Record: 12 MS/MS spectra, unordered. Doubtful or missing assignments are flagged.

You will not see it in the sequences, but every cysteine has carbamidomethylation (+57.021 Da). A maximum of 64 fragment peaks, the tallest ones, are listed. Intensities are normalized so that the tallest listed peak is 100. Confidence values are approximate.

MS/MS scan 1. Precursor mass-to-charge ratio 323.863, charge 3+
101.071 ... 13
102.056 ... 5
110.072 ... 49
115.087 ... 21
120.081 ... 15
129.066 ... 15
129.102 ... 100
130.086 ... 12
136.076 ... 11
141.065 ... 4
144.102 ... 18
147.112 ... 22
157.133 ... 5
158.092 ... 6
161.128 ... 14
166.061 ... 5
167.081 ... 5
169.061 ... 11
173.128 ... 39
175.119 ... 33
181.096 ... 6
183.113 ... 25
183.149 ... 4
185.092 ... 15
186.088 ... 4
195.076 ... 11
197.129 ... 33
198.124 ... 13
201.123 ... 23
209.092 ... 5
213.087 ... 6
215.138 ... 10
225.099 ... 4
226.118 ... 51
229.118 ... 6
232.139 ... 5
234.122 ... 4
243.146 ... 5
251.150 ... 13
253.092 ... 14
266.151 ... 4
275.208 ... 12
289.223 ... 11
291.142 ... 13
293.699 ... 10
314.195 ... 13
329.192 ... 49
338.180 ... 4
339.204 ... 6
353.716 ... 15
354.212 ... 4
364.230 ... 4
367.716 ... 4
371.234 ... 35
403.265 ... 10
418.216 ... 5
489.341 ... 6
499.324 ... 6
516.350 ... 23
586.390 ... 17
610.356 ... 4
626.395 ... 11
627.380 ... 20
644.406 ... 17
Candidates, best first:
* IDPQLNK[Methyl]K [strong, 85%]
Molecular formula: C43H76N12O13
Precursor neutral mass: 968.567 Da
Residues the ladder does not order: I1-D2
Interpreted peaks: 129.10 [y1-H2O], 371.23 [y6^2], 201.12 [a2], 516.35 [y4], 147.11 [y1], 627.38 [y5-NH3], 644.41 [y5], 314.20 [y5-NH3^2], 101.07 [imm. Q], 130.09 [y1-NH3], 289.22 [y2], 403.27 [y3], 499.32 [y4-NH3], 339.20 [int(PQL)], 229.12 [b2]

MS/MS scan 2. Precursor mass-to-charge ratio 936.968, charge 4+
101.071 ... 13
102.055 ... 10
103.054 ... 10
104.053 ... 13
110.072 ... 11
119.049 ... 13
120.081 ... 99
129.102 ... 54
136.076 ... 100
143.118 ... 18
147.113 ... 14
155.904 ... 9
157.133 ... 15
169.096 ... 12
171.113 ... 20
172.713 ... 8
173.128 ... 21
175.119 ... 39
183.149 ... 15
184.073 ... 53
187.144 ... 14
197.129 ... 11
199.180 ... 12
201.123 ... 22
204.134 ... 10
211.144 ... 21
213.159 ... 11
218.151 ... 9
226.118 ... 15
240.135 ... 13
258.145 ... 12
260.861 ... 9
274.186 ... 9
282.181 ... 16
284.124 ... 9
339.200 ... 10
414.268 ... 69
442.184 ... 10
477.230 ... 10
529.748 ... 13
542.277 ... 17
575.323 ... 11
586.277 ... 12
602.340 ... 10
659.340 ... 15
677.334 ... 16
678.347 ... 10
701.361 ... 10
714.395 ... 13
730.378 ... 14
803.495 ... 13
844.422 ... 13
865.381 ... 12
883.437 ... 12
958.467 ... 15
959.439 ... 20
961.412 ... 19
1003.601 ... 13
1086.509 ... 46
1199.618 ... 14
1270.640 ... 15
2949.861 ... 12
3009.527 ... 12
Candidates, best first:
* GISLIETLIAEYGEDTVQFYMVAIQNNAEQQVR selected as M+2 [moderate, 65%]
* GISLIETLIAEYGEDTVQ[Deamidated]FYMVAIQNNAEQQVR selected as M+1 [very weak, 25%]
Precursor neutral mass: 3743.843 Da (M+2 peak)
Interpreted peaks for the first candidate: 136.08 [imm. Y], 120.08 [imm. F], 1086.51 [y9], 175.12 [y1], 171.11 [b2], 143.12 [a2], 1270.64 [y11], 958.47 [y8], 659.34 [y5], 730.38 [y6], 1199.62 [y10], 101.07 [imm. Q], 104.05 [imm. M], 844.42 [y7], 714.40 [b7], 240.14 [b3-H2O], 258.15 [b3], 102.06 [imm. E], 477.23 [int(IAEY)], 274.19 [y2]

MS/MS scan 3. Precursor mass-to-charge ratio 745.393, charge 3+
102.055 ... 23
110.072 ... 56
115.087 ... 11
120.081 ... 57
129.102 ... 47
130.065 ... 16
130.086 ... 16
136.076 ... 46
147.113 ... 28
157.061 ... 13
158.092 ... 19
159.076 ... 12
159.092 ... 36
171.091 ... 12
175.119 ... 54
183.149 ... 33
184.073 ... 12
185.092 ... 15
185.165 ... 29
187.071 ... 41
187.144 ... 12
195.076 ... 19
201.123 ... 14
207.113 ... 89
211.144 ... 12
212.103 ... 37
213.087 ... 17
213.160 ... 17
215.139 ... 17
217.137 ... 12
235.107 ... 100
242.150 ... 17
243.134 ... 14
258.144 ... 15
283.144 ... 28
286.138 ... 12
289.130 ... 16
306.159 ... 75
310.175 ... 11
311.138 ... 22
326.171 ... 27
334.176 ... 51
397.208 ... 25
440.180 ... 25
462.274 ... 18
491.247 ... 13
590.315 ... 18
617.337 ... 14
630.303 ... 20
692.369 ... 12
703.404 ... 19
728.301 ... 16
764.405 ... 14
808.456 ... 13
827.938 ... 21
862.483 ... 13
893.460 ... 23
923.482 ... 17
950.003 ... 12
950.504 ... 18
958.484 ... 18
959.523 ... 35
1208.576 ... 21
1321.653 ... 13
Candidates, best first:
* SFVIMSALEAATRPKPEEQK selected as M+2 [strong, 90%]
Molecular formula: C98H162N26O31S
Precursor neutral mass: 2233.157 Da (M+2 peak)
Residues the ladder does not order: S1-F2, S6-L8, E9-K15, P16-Q19
Interpreted peaks: 235.11 [b2], 207.11 [a2], 120.08 [imm. F], 334.18 [b3], 129.10 [y1-H2O], 147.11 [y1], 893.46 [y16^2], 102.06 [imm. E], 827.94 [y15^2], 630.30 [y5], 950.50 [y17^2 M+1], 130.09 [y1-NH3], 258.14 [y2-NH3], 692.37 [y12^2], 950.00 [y17^2]

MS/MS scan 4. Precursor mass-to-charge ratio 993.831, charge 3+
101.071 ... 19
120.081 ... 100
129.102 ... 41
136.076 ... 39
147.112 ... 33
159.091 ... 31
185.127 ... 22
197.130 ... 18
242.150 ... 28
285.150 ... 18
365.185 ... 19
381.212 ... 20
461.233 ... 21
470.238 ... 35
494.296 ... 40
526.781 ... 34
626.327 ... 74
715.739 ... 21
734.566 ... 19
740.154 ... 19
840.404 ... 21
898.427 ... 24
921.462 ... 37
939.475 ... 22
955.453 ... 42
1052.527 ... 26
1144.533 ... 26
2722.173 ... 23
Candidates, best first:
* DPTPSVAATVLQAIGELCTVGGESMLAYK selected as M+1 [strong, 90%]
Molecular formula: C129H212N32O44S2
Precursor neutral mass: 2978.471 Da (M+1 peak)
Residues the ladder does not order: D1-T9, L11-V20, G22-M25, A27-Y28
Interpreted peaks: 955.45 [y9], 129.10 [y1-H2O], 494.30 [y4], 136.08 [imm. Y], 921.46 [b10-H2O], 147.11 [y1], 242.15 [int(VAA)], 898.43 [y8], 939.48 [b10], 840.40 [b9], 381.21 [y3], 101.07 [imm. Q]

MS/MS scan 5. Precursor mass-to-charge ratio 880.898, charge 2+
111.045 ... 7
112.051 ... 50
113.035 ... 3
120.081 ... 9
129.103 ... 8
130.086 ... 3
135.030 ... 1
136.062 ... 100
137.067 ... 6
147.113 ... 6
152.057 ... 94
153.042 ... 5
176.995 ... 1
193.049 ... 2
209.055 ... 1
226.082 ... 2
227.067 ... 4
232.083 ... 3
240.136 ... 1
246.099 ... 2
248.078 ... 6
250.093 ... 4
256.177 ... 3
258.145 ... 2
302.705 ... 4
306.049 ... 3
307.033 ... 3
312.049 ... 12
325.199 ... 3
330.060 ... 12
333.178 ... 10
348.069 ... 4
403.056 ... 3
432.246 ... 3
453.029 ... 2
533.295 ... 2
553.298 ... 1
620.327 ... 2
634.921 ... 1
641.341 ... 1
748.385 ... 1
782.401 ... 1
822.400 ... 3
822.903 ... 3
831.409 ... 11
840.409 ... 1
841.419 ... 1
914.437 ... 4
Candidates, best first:
* RVS[Phospho]GTSTQDQSTVGEK selected as M+1 [very weak, 35%]
* RVSGTS[Phospho]TQDQSTVGEK selected as M+1 [very weak, 25%]
* RVSGTST[Phospho]QDQSTVGEK selected as M+1 [very weak, 15%]
* RVSGT[Phospho]STQDQSTVGEK selected as M+1 [very weak, 15%]
Precursor neutral mass: 1759.781 Da (M+1 peak)
Interpreted peaks for the first candidate: 831.41 [p-H3PO4^2], 333.18 [y3], 129.10 [y1-H2O], 147.11 [y1], 914.44 [b9-H3PO4], 130.09 [y1-NH3], 325.20 [b3-H3PO4], 432.25 [y4], 256.18 [b2], 620.33 [y6], 533.30 [y5], 258.15 [y2-H2O], 748.39 [y7]

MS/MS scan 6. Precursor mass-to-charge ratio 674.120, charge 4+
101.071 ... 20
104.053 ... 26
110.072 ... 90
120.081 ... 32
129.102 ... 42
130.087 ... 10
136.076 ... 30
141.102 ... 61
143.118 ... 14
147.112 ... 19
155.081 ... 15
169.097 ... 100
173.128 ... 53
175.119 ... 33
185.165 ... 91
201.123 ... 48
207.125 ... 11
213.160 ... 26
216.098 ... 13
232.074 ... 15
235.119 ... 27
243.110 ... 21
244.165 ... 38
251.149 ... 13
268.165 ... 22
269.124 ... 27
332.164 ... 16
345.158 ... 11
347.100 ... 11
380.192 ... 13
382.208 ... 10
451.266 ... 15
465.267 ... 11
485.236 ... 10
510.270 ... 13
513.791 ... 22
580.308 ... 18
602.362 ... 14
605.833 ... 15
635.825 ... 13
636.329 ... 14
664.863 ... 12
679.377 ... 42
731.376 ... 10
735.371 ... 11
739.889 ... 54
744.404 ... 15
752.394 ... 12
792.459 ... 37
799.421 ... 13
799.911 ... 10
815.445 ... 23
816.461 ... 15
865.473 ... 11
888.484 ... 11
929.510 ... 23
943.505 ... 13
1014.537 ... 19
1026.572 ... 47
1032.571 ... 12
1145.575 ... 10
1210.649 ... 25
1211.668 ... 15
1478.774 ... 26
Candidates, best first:
* IVPAVNQIELHPGNPSPHLVEYLR selected as M+1 [moderate, 80%]
* IVPAVN[Deamidated]QIELHPGNPSPHLVEYLR [very weak, 5%]
Precursor neutral mass: 2692.451 Da (M+1 peak)
Interpreted peaks for the first candidate: 169.10 [int(PA)], 185.17 [a2], 110.07 [imm. H], 141.10 [int(PA-CO)], 739.89 [y13^2], 1026.57 [y8], 679.38 [y5], 792.46 [y6], 175.12 [y1], 136.08 [imm. Y], 235.12 [int(HP)], 269.12 [int(PGN)], 213.16 [b2], 1478.77 [y13], 1210.65 [y10], 929.51 [y7], 513.79 [y8^2], 268.17 [int(VPA)], 243.11 [int(NQ)], 101.07 [imm. Q], 580.31 [y4], 155.08 [int(PG)], 451.27 [y3], 605.83 [y10^2], 510.27 [int(PAVNQ)], 380.19 [int(ELH)], 251.15 [int(LH)], 799.42 [y14-H2O^2], 207.13 [int(HP-CO)], 465.27 [y7^2], 799.91 [y14-NH3^2], 731.38 [y13-NH3^2], 485.24 [int(NQIE)], 382.21 [int(PAVN)]

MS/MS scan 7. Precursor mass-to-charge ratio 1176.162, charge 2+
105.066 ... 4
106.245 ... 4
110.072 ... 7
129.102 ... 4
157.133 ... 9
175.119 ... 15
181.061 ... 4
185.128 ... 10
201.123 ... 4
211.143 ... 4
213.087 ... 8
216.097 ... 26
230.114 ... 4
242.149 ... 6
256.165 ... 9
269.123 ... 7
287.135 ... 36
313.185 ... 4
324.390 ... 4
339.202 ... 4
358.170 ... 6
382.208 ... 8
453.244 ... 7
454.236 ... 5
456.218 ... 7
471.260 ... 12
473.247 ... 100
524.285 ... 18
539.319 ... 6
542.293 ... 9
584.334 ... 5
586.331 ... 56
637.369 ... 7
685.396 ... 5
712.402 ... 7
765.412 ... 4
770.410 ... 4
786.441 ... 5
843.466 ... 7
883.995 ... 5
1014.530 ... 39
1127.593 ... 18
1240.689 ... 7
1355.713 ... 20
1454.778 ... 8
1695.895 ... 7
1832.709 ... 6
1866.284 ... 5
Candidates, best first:
* SQALAALGALVDLLGNGTVLPSNR selected as M+1 [very strong, 99%]
Molecular formula: C102H176N30O33
Precursor neutral mass: 2350.309 Da (M+1 peak)
Residues the ladder does not order: S1-Q2, L4-A5, L7-G8, A9-L10, G15-N16, P21-N23
Interpreted peaks: 473.25 [y4], 586.33 [y5], 1014.53 [y10], 287.14 [b3], 216.10 [b2], 1355.71 [y13], 524.29 [b6-H2O], 175.12 [y1], 471.26 [b5], 185.13 [int(AL)], 256.17 [int(ALA)], 542.29 [b6], 157.13 [int(AL-CO)], 382.21 [b4-H2O], 1454.78 [y14], 1240.69 [y12], 453.24 [b5-H2O], 843.47 [y8], 269.12 [b3-H2O], 712.40 [b8], 637.37 [b7-H2O], 456.22 [y4-NH3], 242.15 [int(ALG)], 454.24 [b5-NH3], 786.44 [y7], 685.40 [y6], 201.12 [int(TV)], 765.41 [b9-H2O], 313.19 [int(QAL)], 211.14 [int(LP)]

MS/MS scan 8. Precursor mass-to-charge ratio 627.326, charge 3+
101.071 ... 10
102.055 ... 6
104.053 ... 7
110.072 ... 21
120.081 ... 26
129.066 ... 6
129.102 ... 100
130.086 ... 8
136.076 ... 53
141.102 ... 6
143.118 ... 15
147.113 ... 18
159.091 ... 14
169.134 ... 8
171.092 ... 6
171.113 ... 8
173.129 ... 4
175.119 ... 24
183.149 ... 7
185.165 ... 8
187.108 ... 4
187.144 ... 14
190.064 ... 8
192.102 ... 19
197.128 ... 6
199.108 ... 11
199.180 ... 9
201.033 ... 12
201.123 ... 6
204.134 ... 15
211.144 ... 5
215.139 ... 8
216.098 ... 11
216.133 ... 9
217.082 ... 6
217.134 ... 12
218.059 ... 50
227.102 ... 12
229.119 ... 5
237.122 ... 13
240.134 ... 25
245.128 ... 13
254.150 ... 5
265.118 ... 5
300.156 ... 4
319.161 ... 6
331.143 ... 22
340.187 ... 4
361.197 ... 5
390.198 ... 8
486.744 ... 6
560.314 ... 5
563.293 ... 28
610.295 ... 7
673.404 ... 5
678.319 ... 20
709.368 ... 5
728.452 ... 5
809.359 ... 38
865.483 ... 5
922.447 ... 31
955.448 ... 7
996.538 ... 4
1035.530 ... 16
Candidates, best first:
* SKPFIDHVMSFSIADGK selected as M+1 [strong, 85%]
Molecular formula: C85H131N21O25S
Precursor neutral mass: 1878.956 Da (M+1 peak)
Residues the ladder does not order: S1-K2, P3-V8, M9-I13
Interpreted peaks: 129.10 [y1-H2O], 120.08 [imm. F], 110.07 [imm. H], 147.11 [y1], 204.13 [y2], 199.11 [b2-NH3], 216.13 [b2], 130.09 [y1-NH3], 390.20 [y4], 955.45 [y9], 104.05 [imm. M], 319.16 [y3], 187.11 [y2-NH3]

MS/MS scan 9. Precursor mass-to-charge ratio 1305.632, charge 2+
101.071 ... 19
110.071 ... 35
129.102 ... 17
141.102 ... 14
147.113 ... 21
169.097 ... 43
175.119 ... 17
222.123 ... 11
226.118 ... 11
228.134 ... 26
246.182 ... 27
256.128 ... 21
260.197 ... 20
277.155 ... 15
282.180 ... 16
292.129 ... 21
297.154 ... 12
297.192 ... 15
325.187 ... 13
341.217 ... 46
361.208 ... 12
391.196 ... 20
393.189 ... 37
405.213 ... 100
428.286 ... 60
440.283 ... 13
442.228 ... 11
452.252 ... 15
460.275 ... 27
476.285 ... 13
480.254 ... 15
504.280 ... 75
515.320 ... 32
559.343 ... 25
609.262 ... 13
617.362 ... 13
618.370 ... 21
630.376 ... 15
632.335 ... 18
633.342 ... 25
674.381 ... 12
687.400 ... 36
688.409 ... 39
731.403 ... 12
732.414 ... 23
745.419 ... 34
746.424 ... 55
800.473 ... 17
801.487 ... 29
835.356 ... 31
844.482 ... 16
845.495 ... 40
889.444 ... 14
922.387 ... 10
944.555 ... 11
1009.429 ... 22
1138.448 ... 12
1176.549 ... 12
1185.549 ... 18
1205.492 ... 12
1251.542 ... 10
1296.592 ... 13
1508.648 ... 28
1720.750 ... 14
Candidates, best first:
* APAPAGVSHTLVEQLESSPETDMSR selected as M+1 [very strong, 98%]
Molecular formula: C109H177N31O41S
Precursor neutral mass: 2609.249 Da (M+1 peak)
Residues the ladder does not order: A1-P2, P4-T10, L11-V12, E13-Q14, P19-E20, T21-D22, M23-S24
Interpreted peaks: 169.10 [b2], 393.19 [y3], 110.07 [imm. H], 835.36 [y7], 1508.65 [y13], 228.13 [int(AGV)], 633.34 [b8-H2O], 1009.43 [y9], 101.07 [imm. Q], 1185.55 [y22^2], 175.12 [y1], 141.10 [a2], 889.44 [b10], 609.26 [y5], 1296.59 [p-NH3^2], 325.19 [int(PAGV)], 1138.45 [y10], 1176.55 [y22-H2O^2], 297.15 [int(APAG)], 222.12 [b3-H2O], 226.12 [int(PAG)], 922.39 [y8], 1251.54 [y11]

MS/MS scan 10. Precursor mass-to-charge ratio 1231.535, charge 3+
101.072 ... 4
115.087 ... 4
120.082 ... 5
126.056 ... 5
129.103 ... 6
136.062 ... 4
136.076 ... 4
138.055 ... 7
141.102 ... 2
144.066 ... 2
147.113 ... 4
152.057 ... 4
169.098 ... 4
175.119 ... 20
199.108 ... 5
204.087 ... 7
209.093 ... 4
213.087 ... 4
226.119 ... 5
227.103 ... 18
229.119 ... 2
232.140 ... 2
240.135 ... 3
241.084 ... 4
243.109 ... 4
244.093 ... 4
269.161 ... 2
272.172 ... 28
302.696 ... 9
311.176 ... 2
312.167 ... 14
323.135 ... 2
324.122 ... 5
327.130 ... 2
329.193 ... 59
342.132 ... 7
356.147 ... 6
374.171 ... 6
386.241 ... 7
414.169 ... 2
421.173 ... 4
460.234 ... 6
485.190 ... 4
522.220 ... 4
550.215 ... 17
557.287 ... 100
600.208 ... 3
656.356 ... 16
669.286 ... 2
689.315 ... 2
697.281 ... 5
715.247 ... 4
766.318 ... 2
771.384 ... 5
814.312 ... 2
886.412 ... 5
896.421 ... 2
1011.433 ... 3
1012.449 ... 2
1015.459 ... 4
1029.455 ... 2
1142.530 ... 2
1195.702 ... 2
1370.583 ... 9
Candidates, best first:
* QPDPEFSIDLGNNQILDQS[Phospho]EPEEEDDVPMPGR selected as M+2 [strong, 85%]
Molecular formula: C152H233N40O63PS
Precursor neutral mass: 3691.583 Da (M+2 peak)
Residues the ladder does not order: Q1-P2, D3-D9, G11-E20, P21-E23
Interpreted peaks: 557.29 [y5], 329.19 [y3], 175.12 [y1], 227.10 [int(PE)], 550.22 [b5-NH3], 656.36 [y6], 312.17 [y3-NH3], 1370.58 [y12], 342.13 [int(DPE)], 374.17 [int(PEF)], 356.15 [int(EPE)], 460.23 [y4], 120.08 [imm. F], 199.11 [int(PE-CO)], 324.12 [b3-NH3], 771.38 [y7], 697.28 [b6-NH3], 886.41 [y8], 226.12 [b2], 715.25 [int(PEEEDD)], 213.09 [int(PD)], 1015.46 [y9], 485.19 [int(EPEE)], 244.09 [int(DQ)], 421.17 [b4-NH3], 101.07 [a1], 209.09 [b2-NH3], 243.11 [int(NQ)], 1011.43 [b9-H2O], 232.14 [y2], 323.14 [b3-H2O], 1029.46 [b9], 229.12 [int(ID)], 896.42 [b8-H2O], 689.32 [int(PEFSID)], 1142.53 [b10]

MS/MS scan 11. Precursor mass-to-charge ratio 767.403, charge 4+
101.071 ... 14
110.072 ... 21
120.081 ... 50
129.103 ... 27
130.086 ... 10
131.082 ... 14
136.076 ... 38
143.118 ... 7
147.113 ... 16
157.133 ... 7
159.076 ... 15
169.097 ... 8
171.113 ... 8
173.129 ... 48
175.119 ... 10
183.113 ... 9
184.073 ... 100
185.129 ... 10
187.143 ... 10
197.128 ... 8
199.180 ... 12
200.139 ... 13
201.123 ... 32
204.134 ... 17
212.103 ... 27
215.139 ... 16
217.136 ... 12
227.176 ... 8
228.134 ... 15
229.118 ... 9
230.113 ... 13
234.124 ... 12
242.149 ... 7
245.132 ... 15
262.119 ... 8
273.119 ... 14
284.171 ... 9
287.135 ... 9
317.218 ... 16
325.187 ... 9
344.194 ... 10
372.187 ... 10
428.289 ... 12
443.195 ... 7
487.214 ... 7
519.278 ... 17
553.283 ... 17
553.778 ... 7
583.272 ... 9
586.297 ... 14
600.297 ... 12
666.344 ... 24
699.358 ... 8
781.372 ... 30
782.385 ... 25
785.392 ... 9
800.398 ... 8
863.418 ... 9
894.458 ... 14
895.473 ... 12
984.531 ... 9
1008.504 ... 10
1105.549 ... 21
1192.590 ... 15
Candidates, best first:
* TGNVDLVTLALNLYTQGVSPNIDFSDLGK selected as M+2 [strong, 85%]
* TGNVDLVTLALN[Deamidated]LYTQGVSPNIDFSDLGK selected as M+1 [very weak, 10%]
Molecular formula: C136H218N34O46
Precursor neutral mass: 3065.583 Da (M+2 peak)
Residues the ladder does not order: T1-G2, T8-A10, L11-V18, S25-D26
Interpreted peaks for the first candidate: 120.08 [imm. F], 136.08 [imm. Y], 781.37 [y7], 129.10 [y1-H2O], 666.34 [y6], 1105.55 [y10], 519.28 [y5], 204.13 [y2], 553.28 [y10^2], 147.11 [y1], 317.22 [y3], 1192.59 [y11], 159.08 [b2], 131.08 [a2], 894.46 [y8], 101.07 [imm. Q], 273.12 [b3], 600.30 [b6], 344.19 [a4], 372.19 [b4], 1008.50 [y9], 130.09 [y1-NH3], 984.53 [b10], 287.14 [int(TQG)], 325.19 [int(PNI)], 583.27 [b6-NH3], 699.36 [b7], 487.21 [b5]

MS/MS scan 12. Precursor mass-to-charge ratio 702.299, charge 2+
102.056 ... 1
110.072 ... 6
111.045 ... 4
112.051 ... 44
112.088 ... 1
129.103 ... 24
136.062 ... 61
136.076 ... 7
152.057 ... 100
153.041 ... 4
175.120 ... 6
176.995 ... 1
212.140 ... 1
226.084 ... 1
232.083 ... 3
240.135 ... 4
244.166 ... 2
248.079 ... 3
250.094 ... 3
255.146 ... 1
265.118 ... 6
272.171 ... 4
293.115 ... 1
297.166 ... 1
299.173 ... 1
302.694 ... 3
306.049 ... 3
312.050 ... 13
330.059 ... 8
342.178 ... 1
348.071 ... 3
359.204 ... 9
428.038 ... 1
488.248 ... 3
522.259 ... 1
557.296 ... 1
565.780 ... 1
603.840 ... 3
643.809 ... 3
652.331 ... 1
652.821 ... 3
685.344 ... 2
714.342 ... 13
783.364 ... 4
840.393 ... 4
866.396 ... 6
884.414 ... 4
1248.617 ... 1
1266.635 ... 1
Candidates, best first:
* YEKTS[Phospho]PEEPSR selected as M+1 [strong, 90%]
Molecular formula: C56H88N15O25P
Precursor neutral mass: 1402.583 Da (M+1 peak)
Residues the ladder does not order: Y1-E2, K3-T4, P6-E7, P9-S10
Interpreted peaks: 714.34 [y6], 359.20 [y3], 136.08 [imm. Y], 175.12 [y1], 265.12 [a2], 783.36 [y7-H3PO4], 884.41 [y8-H3PO4], 488.25 [y4], 112.09 [imm. R-NH3], 102.06 [imm. E], 342.18 [y3-NH3], 293.12 [b2], 522.26 [b4]

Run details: Species of origin: Neurospora crassa. Digest: trypsin. What were the spectra measured on? Q Exactive.